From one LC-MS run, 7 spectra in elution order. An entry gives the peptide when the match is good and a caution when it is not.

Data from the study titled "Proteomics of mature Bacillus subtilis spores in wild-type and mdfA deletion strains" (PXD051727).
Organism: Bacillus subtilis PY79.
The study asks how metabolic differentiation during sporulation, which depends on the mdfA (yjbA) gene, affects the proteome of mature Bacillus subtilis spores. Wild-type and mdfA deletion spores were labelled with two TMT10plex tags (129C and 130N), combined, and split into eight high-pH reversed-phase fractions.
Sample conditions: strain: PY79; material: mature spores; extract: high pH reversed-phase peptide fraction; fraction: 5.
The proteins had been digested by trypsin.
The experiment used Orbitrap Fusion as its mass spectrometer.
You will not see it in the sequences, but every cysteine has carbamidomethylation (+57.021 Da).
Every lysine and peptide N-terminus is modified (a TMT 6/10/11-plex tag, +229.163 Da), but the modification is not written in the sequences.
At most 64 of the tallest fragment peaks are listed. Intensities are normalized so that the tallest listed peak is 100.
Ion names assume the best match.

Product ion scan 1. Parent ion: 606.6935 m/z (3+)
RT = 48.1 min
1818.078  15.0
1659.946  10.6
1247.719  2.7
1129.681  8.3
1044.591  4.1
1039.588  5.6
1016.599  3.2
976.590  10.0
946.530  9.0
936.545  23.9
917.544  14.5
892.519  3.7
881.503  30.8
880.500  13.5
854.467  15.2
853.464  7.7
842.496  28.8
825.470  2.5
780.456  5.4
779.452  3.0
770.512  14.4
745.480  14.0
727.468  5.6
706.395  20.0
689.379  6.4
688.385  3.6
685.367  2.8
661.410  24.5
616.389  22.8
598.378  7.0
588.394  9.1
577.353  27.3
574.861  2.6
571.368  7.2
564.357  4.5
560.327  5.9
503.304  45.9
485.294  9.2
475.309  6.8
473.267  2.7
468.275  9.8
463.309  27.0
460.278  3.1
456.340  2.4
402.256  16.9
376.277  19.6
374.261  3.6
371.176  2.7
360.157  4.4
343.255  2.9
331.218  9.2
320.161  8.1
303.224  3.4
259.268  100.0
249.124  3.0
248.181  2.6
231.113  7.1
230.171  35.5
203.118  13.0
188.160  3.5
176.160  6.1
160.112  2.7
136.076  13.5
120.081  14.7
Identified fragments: y1 (376.277) | y2 (463.309) | y3 (564.357) | y4 (661.410) | y7 (976.590) | y9 (1247.719) | b1 (343.255) | b2 (456.340) | b3 (571.368) | b4 (727.468) | b5 (842.496) | b7 (1044.591) | b5-NH3 (825.470) | a7 (1016.599) | prec (1818.078) | cleaved tag (230.171)
ID: LIDRN(+0.98)TTIPTSK
Probability: 99%
Other contenders: none found

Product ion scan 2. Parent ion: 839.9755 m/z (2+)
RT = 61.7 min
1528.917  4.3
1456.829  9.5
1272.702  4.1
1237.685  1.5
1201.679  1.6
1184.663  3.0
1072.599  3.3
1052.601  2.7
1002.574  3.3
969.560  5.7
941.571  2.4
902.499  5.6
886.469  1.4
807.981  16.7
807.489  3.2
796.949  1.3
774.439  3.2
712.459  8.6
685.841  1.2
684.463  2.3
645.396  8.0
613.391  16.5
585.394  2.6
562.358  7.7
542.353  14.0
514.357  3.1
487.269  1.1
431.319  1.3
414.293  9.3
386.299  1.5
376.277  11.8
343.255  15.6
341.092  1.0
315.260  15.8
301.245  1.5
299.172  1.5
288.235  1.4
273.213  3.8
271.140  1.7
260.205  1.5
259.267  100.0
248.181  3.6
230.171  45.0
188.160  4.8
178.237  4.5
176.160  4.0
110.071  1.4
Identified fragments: y1 (376.277) | y2 (562.358) | b1 (343.255) | b2 (414.293) | b3 (542.353) | b4 (613.391) | b5 (712.459) | b7 (969.560) | y3-CH4SO (645.396) | y4-CH4SO (774.439) | y5-CH4SO (902.499) | y7-CH4SO (1072.599) | b8-CH4SO (1052.601) | a1 (315.260) | a2 (386.299) | a3 (514.357) | a4 (585.394) | a5 (684.463) | a7 (941.571) | int AQA (271.140) | int QAV (299.172) | cleaved tag (230.171)
ID: IAQAVQEM(+15.99)WK via the M+1 peak
Probability: 90%
Other contenders: LAQAVQEM(+15.99)WK via the M+1 peak (10%)

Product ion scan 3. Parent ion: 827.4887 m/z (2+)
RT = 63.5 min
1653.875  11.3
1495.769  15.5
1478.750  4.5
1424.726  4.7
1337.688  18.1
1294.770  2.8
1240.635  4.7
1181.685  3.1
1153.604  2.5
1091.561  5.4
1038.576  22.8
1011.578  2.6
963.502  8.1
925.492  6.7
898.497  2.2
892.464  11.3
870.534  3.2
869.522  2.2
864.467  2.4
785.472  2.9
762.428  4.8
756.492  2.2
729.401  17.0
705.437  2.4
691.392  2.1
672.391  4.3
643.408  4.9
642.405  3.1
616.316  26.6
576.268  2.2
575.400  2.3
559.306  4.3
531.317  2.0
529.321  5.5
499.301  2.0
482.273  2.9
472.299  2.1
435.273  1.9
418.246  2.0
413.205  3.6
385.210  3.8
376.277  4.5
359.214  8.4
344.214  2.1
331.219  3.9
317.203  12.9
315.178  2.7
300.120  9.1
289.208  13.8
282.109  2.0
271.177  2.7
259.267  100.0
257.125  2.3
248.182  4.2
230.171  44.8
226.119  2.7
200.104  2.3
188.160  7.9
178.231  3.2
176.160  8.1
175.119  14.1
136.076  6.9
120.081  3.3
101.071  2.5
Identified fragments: y1 (175.119) | y5 (499.301) | b1 (359.214) | b2 (472.299) | b3 (529.321) | b4 (642.405) | y5-NH3 (482.273) | a1 (331.219) | cleaved tag (230.171) | b4 13C (643.408)
ID: EIGIINVGQ(+0.98)PGAVR via the M+1 peak
Probability: 40%
Other contenders: EIGIINVGQPGAVR via the M+2 peak (35%); EIGIIN(+0.98)VGQPGAVR via the M+1 peak (5%)

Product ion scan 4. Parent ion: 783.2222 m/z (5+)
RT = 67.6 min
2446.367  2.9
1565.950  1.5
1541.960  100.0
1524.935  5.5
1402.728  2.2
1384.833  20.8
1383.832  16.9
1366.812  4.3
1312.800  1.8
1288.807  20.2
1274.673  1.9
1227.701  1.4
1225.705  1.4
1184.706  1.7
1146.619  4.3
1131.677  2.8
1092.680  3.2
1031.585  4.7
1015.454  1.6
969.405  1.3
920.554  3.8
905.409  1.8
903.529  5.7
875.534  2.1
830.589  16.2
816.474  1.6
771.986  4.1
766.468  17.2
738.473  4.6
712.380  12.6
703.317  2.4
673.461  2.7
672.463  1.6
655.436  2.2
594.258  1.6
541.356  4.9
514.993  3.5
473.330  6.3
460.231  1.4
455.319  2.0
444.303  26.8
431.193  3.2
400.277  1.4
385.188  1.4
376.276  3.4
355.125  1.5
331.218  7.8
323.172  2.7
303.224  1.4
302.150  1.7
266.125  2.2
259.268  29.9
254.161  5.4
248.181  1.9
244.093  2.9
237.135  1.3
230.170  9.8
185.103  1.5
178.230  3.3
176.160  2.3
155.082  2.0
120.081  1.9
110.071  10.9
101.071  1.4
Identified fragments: y1 (376.276) | y2 (473.330) | y3 (830.589) | y5 (1092.680) | y7 (1288.807) | y9 (1541.960) | b1 (331.218) | b2 (444.303) | b3 (541.356) | b5 (766.468) | b6 (903.529) | b7 (1031.585) | b8 (1146.619) | b9 (1274.673) | b10 (1402.728) | y2-H2O (455.319) | y9-NH3 (1524.935) | y17-CH4SO (2446.367) | a1 (303.224) | a5 (738.473) | a6 (875.534) | int PG (155.082) | int QN(+0.98) (244.093) | int PR (254.161) | int QH (266.125) | int PGF (302.150) | int PPQ (323.172) | int PGFE (431.193) | int PPQH (460.231) | int PGFEY (594.258) | int PPQHQN(+0.98) (703.317) | int PRPVFD (712.380) | immonium Q (101.071) | immonium H (110.071) | immonium F (120.081) | cleaved tag (230.170)
ID: TLPPQHQN(+0.98)QQPGFEYLM(+15.99)DPRPVFDKPK
Probability: 65%
Other contenders: TLPPQHQN(+0.98)QQP(+15.99)GFEYLMDPRPVFDKPK (30%)

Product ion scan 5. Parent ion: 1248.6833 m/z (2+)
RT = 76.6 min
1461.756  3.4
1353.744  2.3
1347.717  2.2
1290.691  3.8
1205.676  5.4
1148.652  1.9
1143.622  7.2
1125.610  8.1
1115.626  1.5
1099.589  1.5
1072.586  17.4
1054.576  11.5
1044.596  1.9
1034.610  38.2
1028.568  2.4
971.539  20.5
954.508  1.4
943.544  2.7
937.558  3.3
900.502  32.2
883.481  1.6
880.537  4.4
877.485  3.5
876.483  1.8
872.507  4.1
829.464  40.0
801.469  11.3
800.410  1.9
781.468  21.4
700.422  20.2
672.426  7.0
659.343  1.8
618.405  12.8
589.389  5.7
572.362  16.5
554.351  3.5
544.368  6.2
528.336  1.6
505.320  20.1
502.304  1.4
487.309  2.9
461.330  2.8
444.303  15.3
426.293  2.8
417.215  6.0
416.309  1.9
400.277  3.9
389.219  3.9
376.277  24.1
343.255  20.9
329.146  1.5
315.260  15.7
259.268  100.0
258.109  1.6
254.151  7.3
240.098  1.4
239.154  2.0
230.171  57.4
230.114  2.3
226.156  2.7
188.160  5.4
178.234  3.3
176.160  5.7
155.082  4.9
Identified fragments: y1 (376.277) | y2 (505.320) | y3 (618.405) | y4 (781.468) | y5 (880.537) | y6 (937.558) | y7 (1034.610) | y8 (1148.652) | y9 (1205.676) | b1 (343.255) | b2 (444.303) | b3 (572.362) | b4 (700.422) | b5 (829.464) | b6 (900.502) | b7 (971.539) | b8 (1072.586) | b9 (1143.622) | b10 (1290.691) | b11 (1347.717) | b12 (1461.756) | y2-H2O (487.309) | b2-H2O (426.293) | b3-H2O (554.351) | b6-NH3 (883.481) | b7-NH3 (954.508) | b8-H2O (1054.576) | b9-H2O (1125.610) | a1 (315.260) | a2 (416.309) | a3 (544.368) | a4 (672.426) | a5 (801.469) | a6 (872.507) | a7 (943.544) | a8 (1044.596) | a9 (1115.626) | int PG (155.082) | int TQ (230.114) | int QE-H2O (240.098) | int PGV (254.151) | int QE (258.109) | int QEA (329.146) | int PGVY (417.215) | int PGVYIE (659.343) | cleaved tag (230.171)
ID: ITQQEAATAFGNPGVYIEK via the M+1 peak
Probability: 99%
Other contenders: none found

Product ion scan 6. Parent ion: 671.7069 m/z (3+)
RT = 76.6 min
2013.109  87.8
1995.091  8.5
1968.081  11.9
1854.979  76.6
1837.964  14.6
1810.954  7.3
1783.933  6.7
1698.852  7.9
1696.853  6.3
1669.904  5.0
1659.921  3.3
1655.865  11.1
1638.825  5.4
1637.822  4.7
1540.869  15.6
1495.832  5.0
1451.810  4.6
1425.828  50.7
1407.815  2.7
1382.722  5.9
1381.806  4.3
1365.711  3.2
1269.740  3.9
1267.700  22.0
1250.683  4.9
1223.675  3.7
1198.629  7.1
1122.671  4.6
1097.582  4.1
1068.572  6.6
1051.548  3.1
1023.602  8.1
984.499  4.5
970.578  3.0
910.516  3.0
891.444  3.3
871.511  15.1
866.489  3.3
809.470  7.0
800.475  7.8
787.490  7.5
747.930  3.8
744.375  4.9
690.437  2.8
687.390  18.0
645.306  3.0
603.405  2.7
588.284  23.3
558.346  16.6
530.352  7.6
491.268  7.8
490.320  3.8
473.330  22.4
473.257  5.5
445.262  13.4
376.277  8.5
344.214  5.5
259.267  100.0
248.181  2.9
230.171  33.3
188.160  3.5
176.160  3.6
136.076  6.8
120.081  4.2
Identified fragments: y1 (376.277) | y2 (473.330) | b4 (687.390) | b5 (800.475) | b6 (871.511) | b7 (970.578) | b8-H2O (1023.602) | immonium Y (136.076) | cleaved tag (230.171)
ID: TLQDIAVAYGYDPK via the M+1 peak
Probability: 75%
Other contenders: none found

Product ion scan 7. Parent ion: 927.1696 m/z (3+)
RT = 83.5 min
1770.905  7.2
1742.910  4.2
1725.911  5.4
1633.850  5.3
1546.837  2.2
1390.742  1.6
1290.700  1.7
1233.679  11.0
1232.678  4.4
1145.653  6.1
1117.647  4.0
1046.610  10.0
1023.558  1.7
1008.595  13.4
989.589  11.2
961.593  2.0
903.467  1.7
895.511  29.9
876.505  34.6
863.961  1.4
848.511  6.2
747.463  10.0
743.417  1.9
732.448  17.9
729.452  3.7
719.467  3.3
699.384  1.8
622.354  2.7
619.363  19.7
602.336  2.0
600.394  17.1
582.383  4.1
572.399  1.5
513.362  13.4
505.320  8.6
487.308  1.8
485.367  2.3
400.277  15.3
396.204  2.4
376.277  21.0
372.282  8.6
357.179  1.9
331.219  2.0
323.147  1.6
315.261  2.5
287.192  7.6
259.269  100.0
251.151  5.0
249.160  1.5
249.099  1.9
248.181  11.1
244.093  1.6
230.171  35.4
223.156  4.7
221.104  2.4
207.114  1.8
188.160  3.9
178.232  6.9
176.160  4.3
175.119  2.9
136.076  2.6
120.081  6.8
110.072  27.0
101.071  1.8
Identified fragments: y1 (376.277) | y2 (505.320) | y3 (619.363) | y4 (732.448) | y5 (895.511) | y6 (1008.595) | y7 (1145.653) | b1 (287.192) | b2 (400.277) | b3 (513.362) | b4 (600.394) | b5 (747.463) | b6 (876.505) | b7 (989.589) | b8 (1046.610) | b9 (1117.647) | b10 (1232.678) | b12 (1390.742) | y2-H2O (487.308) | y3-NH3 (602.336) | y15-H2O (1770.905) | b4-H2O (582.383) | b5-H2O (729.452) | a2 (372.282) | a3 (485.367) | a4 (572.399) | a5 (719.467) | a6 (848.511) | a7 (961.593) | int HL-CO (223.156) | int NE (244.093) | int HL (251.151) | int GQH (323.147) | int LNE (357.179) | immonium Q (101.071) | immonium H (110.072) | immonium F (120.081) | immonium Y (136.076) | cleaved tag (230.171) | b10 13C (1233.679)
ID: GILSFELGADGTGGQHLYLNEK via the M+2 peak
Probability: 95%
Other contenders: none found